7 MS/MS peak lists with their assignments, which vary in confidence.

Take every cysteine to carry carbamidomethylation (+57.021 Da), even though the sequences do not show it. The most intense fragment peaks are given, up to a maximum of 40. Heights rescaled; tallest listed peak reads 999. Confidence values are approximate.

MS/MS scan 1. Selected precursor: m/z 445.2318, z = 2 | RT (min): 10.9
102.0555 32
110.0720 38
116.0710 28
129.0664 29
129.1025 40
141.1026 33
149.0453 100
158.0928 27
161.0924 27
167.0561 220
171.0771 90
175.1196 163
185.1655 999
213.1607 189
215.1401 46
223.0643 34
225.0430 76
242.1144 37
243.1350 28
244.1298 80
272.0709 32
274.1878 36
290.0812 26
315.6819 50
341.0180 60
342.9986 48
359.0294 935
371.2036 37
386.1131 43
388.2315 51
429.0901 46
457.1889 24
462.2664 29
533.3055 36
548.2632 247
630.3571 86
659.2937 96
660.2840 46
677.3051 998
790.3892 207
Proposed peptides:
1. VIECNVR - 99%
Chemical formula: C36H64N12O12S
Matched intensity: 60%
Residues whose order the peaks leave open: none
Assignments: 175.1196 (y1), 274.1878 (y2), 388.2315 (y3), 548.2632 (y4), 677.3051 (y5), 790.3892 (y6), 213.1607 (b2), 158.0928 (y1-NH3), 371.2036 (y3-NH3), 659.2937 (y5-H2O), 660.2840 (y5-NH3), 185.1655 (a2), 215.1401 (internal-IE-CO), 243.1350 (internal-IE), 272.0709 (internal-EC-H2O), 290.0812 (internal-EC), 102.0555 (immonium E)

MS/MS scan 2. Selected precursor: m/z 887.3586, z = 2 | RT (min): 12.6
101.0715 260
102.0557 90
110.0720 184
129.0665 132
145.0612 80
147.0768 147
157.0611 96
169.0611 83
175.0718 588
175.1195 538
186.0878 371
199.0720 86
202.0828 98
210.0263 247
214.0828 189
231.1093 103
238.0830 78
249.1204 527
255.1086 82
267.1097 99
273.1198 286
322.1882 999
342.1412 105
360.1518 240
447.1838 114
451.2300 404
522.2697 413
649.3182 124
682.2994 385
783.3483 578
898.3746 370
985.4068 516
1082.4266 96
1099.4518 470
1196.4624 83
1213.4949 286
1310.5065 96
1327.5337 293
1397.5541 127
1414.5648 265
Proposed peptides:
1. SSGQSNNNSDTCAEFR - 99%
Chemical formula: C67H104N24O31S
Matched intensity: 84%
Residues whose order the peaks leave open: G3-Q4
Assignments: 175.1195 (y1), 322.1882 (y2), 451.2300 (y3), 522.2697 (y4), 682.2994 (y5), 783.3483 (y6), 898.3746 (y7), 985.4068 (y8), 1099.4518 (y9), 1213.4949 (y10), 1327.5337 (y11), 1414.5648 (y12), 175.0718 (b2), 360.1518 (b4), 447.1838 (b5), 1082.4266 (y9-NH3), 1196.4624 (y10-NH3), 1310.5065 (y11-NH3), 1397.5541 (y12-NH3), 157.0611 (b2-H2O), 214.0828 (b3-H2O), 342.1412 (b4-H2O), 147.0768 (a2), 145.0612 (internal-SG), 186.0878 (internal-GQ), 202.0828 (internal-SN), 255.1086 (internal-SGQ-H2O), 273.1198 (internal-SGQ), 101.0715 (immonium Q), 102.0557 (immonium E)

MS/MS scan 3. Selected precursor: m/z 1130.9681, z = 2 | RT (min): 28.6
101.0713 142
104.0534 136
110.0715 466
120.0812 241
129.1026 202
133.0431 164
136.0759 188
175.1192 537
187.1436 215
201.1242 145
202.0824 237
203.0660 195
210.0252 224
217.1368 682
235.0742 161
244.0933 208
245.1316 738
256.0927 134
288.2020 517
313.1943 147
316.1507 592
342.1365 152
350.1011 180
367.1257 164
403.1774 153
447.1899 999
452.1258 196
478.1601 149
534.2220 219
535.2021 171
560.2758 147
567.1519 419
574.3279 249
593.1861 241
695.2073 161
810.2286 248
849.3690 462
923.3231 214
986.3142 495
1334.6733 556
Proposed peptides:
1. MISDISSDIEALGCSM[Oxidation]DQDSA - 90%
Chemical formula: C88H145N23O40S3
Matched intensity: 44%
Residues whose order the peaks leave open: M1-I2, S3-D4, S6-D8, I9-L12, G13-M16, D17-A21
Assignments: 535.2021 (y5), 986.3142 (y9), 245.1316 (b2), 447.1899 (b4), 560.2758 (b5), 849.3690 (b8), 217.1368 (a2), 316.1507 (internal-ISD), 350.1011 (internal-SM[Oxidation]D), 452.1258 (internal-GCSM[Oxidation]), 478.1601 (internal-SM[Oxidation]DQ), 101.0713 (immonium Q), 104.0534 (immonium M), 133.0431 (immonium C(cam))

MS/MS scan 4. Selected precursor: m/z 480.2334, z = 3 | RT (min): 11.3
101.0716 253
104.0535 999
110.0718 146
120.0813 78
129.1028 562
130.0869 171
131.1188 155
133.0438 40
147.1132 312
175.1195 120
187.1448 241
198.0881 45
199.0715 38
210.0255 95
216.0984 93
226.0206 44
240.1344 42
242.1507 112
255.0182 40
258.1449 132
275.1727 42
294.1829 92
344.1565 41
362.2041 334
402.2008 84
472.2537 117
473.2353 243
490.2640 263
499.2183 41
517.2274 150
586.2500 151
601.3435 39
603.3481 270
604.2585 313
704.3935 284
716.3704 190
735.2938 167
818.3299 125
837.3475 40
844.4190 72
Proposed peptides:
1. KGTDDSMTLQSQK - 99%
Chemical formula: C57H99N17O24S
Matched intensity: 78%
Residues whose order the peaks leave open: K1-D4
Assignments: 147.1132 (y1), 275.1727 (y2), 362.2041 (y3), 490.2640 (y4), 603.3481 (y5), 704.3935 (y6), 402.2008 (b4), 517.2274 (b5), 604.2585 (b6), 735.2938 (b7), 129.1028 (y1-H2O), 130.0869 (y1-NH3), 258.1449 (y2-NH3), 472.2537 (y4-H2O), 473.2353 (y4-NH3), 499.2183 (b5-H2O), 586.2500 (b6-H2O), 818.3299 (b8-H2O), 198.0881 (internal-QS-H2O), 216.0984 (internal-QS), 242.1507 (internal-LQ), 344.1565 (internal-QSQ), 101.0716 (immonium Q), 104.0535 (immonium M)

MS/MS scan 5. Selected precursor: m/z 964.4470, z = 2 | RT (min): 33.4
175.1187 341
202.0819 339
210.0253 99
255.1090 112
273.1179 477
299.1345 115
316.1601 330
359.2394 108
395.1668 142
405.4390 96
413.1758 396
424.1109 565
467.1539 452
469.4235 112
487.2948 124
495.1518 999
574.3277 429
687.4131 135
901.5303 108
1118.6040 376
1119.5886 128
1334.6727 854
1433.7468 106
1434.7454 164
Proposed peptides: unassigned

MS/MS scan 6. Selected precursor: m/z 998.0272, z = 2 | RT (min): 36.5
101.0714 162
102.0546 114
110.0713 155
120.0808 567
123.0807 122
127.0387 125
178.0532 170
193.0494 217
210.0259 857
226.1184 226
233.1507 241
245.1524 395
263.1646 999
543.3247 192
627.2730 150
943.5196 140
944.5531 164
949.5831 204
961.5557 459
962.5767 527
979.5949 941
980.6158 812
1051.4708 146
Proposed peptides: no reliable match

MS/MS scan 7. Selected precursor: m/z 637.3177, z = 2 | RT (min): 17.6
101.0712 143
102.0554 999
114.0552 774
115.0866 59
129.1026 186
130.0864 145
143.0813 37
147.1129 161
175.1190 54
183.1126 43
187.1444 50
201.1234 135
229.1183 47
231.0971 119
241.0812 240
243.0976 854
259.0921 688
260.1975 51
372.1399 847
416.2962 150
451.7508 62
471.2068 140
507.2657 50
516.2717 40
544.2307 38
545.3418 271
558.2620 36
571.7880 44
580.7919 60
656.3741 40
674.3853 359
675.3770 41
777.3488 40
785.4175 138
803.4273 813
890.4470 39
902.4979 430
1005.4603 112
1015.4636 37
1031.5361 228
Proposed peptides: not identified

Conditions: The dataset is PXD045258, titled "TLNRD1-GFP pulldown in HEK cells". Biological source: Homo sapiens. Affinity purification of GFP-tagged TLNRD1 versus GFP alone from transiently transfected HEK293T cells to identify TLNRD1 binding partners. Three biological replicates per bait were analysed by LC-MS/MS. Recorded for this sample: strain: HEK293T; material: cell lysate; genotype: transient expression of GFP-TLNRD1; treatment: GFP-TLNRD1 bait; medium: DMEM with 10% fetal bovine serum; extract: GFP-Trap pulldown. The protease used was trypsin. Fragmentation was carried out by HCD, with Orbitrap Fusion Lumos as the instrument.